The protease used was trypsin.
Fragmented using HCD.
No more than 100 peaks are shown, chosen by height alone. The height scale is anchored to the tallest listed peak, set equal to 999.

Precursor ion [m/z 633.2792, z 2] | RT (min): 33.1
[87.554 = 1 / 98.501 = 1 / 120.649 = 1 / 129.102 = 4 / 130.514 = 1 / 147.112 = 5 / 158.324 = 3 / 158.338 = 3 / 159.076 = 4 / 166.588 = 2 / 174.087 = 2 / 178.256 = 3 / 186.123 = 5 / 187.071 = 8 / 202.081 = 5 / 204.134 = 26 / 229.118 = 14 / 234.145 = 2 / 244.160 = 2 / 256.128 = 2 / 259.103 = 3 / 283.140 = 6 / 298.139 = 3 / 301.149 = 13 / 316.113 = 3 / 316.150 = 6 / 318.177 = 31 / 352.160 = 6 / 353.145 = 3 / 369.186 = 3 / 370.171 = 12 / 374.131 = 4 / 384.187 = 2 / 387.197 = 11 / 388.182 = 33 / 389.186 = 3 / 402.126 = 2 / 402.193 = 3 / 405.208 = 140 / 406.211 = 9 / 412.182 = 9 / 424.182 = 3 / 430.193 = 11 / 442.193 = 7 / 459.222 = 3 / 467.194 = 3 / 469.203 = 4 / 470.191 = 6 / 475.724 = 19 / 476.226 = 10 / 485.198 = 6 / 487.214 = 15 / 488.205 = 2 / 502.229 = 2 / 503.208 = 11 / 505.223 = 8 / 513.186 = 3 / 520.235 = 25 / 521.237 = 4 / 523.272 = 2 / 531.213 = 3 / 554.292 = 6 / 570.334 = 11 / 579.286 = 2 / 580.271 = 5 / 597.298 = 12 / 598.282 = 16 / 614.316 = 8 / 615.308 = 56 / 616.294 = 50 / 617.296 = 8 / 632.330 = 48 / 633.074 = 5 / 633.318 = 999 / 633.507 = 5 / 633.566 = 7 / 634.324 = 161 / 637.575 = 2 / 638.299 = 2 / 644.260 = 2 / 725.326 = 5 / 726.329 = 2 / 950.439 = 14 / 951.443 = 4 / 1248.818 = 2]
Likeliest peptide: DAEPQSDSTTSK [strong]
Modified residues: none
Calculated monoisotopic mass: 1264.5419 Da
Share of listed intensity explained: 4%
Neutral mass: 1264.544 Da
Order taken from the database: D1-A2, P4-Q5, S8-T10
Peak identities:
y1+ 147.112
y2+ 234.145
y5+ 523.272
y6+ 638.299
y7+ 725.326
y9+ 950.439
y9++ 475.724
b2+ 187.071
b3+ 316.113
y1-H2O+ 129.102
a2+ 159.076
y9++ isotope 476.226
y7+ isotope 726.329
y9+ isotope 951.443